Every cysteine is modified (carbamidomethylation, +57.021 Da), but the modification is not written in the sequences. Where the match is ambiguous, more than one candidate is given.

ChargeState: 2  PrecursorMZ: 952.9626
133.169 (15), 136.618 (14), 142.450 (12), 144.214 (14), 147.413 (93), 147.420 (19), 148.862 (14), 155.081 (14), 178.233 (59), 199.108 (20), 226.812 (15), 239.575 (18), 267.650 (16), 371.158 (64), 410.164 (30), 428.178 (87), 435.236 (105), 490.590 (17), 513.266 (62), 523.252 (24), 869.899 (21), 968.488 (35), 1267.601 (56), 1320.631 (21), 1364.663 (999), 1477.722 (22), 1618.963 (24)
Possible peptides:
- GPTGDIPNNATTMTVPYR: 90%
PTMs: none
Elemental formula: C81H129N23O28S
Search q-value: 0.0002
Source protein: Parafibromin (LOC113492611, A0A7E5VCE0)
Residues: 428-445
Measured neutral mass: 1903.911 Da
Residues the ladder does not order: G1-P2, T3-D5, N8-A10, T11-V15, P16-R18
Interpreted peaks:
ion	m/z
y_12	1364.663
y_3	435.236
b_5	428.178
int(PTGD)	371.158
y_11	1267.601
y_8	968.488
b_5-H2O	410.164
b_6-H2O	523.252
int(PT)	199.108
b_2	155.081

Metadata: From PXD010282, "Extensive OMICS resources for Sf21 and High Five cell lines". Organisms in this study: Spodoptera frugiperda and Trichoplusia ni. Experimental condition: strain: High Five; material: cells; extract: tryptic peptides, high pH reversed-phase prefractionated; method: MaxQuant Andromeda peak list, HCD FTMS. Enzyme used for proteolysis: trypsin. These are deconvoluted peaks, so an ion of higher charge, the precursor included, can appear at its 1+ m/z.